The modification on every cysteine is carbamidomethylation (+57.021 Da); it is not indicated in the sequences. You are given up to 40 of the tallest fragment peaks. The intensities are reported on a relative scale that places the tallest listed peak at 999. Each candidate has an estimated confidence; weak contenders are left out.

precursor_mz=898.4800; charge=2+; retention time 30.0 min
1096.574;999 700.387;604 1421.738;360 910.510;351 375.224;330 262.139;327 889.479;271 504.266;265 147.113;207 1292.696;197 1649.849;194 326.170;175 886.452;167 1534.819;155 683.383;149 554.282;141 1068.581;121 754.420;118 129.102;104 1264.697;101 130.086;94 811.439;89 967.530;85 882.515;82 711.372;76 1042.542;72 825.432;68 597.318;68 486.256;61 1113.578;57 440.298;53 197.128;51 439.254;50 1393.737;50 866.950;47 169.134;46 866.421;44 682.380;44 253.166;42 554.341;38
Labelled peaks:
* 147.113 = y1 +K
* 262.139 = y2 +D
* 375.224 = y3 +L
* 504.266 = y4 +E
* 700.387 = y6 +PV
* 886.452 = y8 +GE
* 1042.542 = y10 +GV
* 1113.578 = y11 +A
* 440.298 = b4
* 554.341 = b5 +N
* 683.383 = b6 +E
* 754.420 = b7 +A
* 811.439 = b8 +G
* 910.510 = b9 +V
* 967.530 = b10 +G
* 1096.574 = b11 +E
* 597.318 = b12^2 +P
* 1292.696 = b13 +V
* 1421.738 = b14 +E
* 711.372 = b14^2
* 1534.819 = b15 +L
* 1649.849 = b16 +D
* 825.432 = b16^2
* 129.102 = y1-H2O
* 130.086 = y1-NH3
* 486.256 = y4-H2O
* 682.380 = y6-H2O
* 253.166 = b2-NH3
* 882.515 = a9
* 1068.581 = a11
* 1264.697 = a13
* 1393.737 = a14
* 889.479 = precursor-H2O^2
* 169.134 = internal PV-CO
* 197.128 = internal PV
* 326.170 = internal EPV
* 439.254 = internal PVEL
* 554.282 = internal PVELD
Match: IRAVNEAGVGEPVELDK
How sure: 0.99
Modifications: none | Chemical formula: C77H130N22O27 | Share of listed intensity explained: 99% | Measured neutral mass: 1794.945 Da

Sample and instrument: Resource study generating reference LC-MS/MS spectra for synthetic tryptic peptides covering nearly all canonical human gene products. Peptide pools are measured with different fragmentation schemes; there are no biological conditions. The sample: run type: standard. Tandem mass spectra were obtained by HCD. Sample: chemically synthesised peptides.